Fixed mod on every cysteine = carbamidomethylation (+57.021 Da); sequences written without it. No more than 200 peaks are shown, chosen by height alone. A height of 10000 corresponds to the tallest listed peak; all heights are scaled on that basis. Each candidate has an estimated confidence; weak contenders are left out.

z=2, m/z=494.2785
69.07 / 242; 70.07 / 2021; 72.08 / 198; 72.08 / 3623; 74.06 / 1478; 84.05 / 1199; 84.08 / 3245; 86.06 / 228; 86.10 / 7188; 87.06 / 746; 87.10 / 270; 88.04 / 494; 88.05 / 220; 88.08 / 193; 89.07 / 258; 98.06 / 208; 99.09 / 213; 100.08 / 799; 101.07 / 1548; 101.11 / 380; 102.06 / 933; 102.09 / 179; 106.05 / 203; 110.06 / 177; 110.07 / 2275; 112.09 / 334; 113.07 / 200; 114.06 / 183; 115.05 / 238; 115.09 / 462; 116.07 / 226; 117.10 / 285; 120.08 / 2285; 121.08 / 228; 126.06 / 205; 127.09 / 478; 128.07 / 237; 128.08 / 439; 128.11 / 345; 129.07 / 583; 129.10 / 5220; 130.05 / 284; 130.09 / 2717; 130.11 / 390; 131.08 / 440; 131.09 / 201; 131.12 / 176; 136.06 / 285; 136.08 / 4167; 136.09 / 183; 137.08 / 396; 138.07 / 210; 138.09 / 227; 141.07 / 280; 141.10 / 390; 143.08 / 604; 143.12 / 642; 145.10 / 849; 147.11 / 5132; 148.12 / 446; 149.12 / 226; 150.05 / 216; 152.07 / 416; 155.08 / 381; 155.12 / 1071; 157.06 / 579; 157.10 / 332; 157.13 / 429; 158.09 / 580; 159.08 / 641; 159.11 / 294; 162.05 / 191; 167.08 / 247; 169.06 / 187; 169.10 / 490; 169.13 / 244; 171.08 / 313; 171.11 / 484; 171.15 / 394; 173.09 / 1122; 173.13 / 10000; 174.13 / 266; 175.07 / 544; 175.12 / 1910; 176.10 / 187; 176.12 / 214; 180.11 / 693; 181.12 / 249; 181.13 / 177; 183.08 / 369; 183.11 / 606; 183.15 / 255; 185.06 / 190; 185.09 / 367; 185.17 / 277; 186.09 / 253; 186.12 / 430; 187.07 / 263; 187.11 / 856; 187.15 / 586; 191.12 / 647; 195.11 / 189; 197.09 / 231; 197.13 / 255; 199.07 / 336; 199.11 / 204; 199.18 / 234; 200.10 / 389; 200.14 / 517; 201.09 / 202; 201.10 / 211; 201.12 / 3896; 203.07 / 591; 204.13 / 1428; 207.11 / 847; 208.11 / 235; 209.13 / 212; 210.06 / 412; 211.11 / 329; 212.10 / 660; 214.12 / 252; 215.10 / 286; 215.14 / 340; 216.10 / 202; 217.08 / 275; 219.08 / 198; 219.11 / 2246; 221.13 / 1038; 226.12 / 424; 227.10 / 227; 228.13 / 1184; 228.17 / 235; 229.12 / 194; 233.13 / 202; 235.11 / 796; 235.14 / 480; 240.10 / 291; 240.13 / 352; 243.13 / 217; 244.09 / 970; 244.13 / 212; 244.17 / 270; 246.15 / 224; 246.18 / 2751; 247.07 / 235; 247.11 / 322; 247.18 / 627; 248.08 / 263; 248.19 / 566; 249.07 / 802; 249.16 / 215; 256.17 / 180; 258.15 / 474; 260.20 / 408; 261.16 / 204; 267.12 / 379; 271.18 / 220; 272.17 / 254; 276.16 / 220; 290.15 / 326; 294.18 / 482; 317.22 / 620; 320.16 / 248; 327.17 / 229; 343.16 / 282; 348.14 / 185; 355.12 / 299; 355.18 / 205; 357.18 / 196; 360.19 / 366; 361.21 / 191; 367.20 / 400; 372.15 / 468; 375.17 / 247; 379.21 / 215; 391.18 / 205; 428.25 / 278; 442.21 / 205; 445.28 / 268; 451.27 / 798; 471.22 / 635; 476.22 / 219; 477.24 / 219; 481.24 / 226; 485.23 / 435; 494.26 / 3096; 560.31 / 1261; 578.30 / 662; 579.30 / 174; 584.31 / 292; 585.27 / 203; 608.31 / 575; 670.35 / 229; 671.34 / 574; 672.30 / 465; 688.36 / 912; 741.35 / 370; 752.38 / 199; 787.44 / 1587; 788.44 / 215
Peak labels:
147.11	y1 +K
204.13	y2 +G
317.22	y3 +I
445.28	y4 +Q
560.31	y5 +D
688.36	y6 +Q
787.44	y7 +V
201.12	b2 +TV
428.25	b4 +VQ
671.34	b6 +DQ
129.10	y1-H2O
130.09	y1-NH3
186.12	y2-H2O
187.11	y2-NH3
670.35	y6-H2O
183.11	b2-H2O
74.06	a1
173.13	a2
343.16	internal VQD
357.18	internal DQI
372.15	internal QDQ
471.22	internal VQDQ
485.23	internal QDQI
72.08	immonium V
84.05	immonium Q-NH3
84.08	immonium K-NH3
86.10	immonium L/I
88.04	immonium D
101.07	immonium Q
101.11	immonium K
87.10	immonium L/I+i
130.11	y1-H2O+i
148.12	y1+i
174.13	a2+i
788.44	y7+i
Candidates, best first: {"TVVQDQIGK": 0.99}
Calculated mass: 986.5397 Da; Precursor mass error: +2.8 ppm; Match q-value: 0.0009; Protein: Microsomal triglyceride transfer protein homolog (dsc-4, G5ECG7); Position in protein: 848-856; Neutral mass: 986.542 Da

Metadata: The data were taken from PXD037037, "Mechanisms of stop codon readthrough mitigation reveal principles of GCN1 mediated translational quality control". Species in the dataset: Caenorhabditis elegans and Homo sapiens. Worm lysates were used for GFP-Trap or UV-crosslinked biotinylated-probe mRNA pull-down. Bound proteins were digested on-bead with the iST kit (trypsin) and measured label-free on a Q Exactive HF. The proteins had been digested by trypsin. Instrument: Q Exactive HF; fragmentation: HCD.